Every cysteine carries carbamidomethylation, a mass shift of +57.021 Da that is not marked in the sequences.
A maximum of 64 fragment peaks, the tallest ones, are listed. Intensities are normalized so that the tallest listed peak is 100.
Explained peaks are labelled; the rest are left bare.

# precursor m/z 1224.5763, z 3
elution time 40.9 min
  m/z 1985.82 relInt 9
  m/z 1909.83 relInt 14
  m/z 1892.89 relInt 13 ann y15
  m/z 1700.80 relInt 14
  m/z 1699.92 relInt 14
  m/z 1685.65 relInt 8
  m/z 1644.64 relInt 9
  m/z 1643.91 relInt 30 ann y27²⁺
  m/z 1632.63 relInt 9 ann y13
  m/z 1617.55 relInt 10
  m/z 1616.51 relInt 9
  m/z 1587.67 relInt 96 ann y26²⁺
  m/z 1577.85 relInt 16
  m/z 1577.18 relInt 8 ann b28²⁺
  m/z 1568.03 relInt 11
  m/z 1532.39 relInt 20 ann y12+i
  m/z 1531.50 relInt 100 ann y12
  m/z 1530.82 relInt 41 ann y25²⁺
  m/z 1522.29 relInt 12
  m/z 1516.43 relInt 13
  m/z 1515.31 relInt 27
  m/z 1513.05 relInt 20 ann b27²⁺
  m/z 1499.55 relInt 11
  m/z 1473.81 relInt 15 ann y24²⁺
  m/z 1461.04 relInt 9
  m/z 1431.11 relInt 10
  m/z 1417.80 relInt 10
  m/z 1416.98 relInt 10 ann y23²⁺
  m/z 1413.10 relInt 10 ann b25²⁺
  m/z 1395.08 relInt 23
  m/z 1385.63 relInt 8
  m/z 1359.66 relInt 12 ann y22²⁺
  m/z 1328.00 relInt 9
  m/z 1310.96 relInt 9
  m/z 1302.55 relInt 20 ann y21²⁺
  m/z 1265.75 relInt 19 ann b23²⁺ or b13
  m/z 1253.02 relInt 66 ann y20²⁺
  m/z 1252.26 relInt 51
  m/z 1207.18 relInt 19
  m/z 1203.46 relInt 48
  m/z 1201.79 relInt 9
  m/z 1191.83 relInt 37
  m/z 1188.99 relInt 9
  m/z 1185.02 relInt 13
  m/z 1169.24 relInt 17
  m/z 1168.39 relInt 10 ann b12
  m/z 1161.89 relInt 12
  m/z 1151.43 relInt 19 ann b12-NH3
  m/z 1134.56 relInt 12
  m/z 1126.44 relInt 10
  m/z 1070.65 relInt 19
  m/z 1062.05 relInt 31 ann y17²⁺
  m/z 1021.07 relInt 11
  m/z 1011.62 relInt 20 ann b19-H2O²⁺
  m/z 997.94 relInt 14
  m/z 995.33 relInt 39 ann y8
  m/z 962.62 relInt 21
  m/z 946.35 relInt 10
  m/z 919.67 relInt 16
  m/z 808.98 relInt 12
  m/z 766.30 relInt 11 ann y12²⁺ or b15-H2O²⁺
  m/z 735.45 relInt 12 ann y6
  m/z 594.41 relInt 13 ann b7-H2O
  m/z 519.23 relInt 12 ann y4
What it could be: {"AGSGLLLNLDDVPQRETEMTPYEM(+15.99)M(+15.99)LSESQER": "favoured, 80%", "AGSGLLLNLDDVPQRETEM(+15.99)TPYEMM(+15.99)LSESQER": "outside chance, 15%"}
Observed mass: 3670.707 Da

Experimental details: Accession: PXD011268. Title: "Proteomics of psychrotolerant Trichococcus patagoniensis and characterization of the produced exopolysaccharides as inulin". The specimen is from Trichococcus patagoniensis. Recorded for this sample: strain: DSM 18806T; material: cells; treatment: growth at 30 °C; extract: French press lysate, in-gel tryptic digest; fraction: gel slice a. Protease used: trypsin. Acquisition details: instrument LTQ Orbitrap, fragmentation CID. Fragments were measured at unit resolution, so match them within 0.5 m/z.